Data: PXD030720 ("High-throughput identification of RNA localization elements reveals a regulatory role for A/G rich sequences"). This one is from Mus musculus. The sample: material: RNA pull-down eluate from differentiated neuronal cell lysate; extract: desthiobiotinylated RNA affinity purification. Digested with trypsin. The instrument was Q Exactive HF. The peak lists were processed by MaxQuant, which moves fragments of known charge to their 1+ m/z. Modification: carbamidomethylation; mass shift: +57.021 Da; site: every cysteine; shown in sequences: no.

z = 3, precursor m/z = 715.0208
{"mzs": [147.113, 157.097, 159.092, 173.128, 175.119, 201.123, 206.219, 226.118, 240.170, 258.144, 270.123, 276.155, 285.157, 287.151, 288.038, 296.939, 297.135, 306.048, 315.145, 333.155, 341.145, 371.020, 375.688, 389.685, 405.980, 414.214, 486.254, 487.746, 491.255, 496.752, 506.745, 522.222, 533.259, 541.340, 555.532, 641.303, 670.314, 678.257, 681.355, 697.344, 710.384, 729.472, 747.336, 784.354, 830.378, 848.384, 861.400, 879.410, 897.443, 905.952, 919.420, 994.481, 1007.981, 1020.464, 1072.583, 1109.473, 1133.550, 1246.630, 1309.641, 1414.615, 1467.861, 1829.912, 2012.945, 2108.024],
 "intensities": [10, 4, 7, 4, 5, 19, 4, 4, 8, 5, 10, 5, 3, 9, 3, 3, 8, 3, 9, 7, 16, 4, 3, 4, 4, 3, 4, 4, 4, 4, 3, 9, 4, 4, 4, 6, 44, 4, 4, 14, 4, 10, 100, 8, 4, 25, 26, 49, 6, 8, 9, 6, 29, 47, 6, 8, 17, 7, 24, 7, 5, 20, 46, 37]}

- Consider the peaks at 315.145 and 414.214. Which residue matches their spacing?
  The spacing comes out at 99.069. That corresponds to valine (V), residue mass 99.068.

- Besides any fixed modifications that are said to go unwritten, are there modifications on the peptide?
  No modification to report.

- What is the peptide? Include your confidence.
  QWVTSGHTLLTATPQDMEK
Certainty: very high, 99%

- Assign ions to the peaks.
  147.113 is y1 | 276.155 is y2 | 522.222 is y4 | 747.336 is y6 | 848.384 is y7 | 919.420 is y8 | 1020.464 is y9 | 1133.550 is y10 | 1246.630 is y11 | 315.145 is b2 | 414.214 is b3 | 258.144 is y2-H2O | 830.378 is y7-H2O | 905.952 is y17-H2O²⁺ | 297.135 is b2-H2O | 641.303 is b6-H2O | 389.685 is b7-H2O²⁺ | 879.410 is b8-H2O | 496.752 is b9-H2O²⁺ | 287.151 is a2 | 173.128 is internal-VT-CO | 201.123 is internal-VT | 226.118 is internal-PQ | 341.145 is internal-PQD | 159.092 is immonium W

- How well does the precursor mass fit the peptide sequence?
  Error -0.5 ppm vs. calculated m/z 715.0211.

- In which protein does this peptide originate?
  Liprin-beta-2 (Ppfibp2, O35711), residues 587 to 605.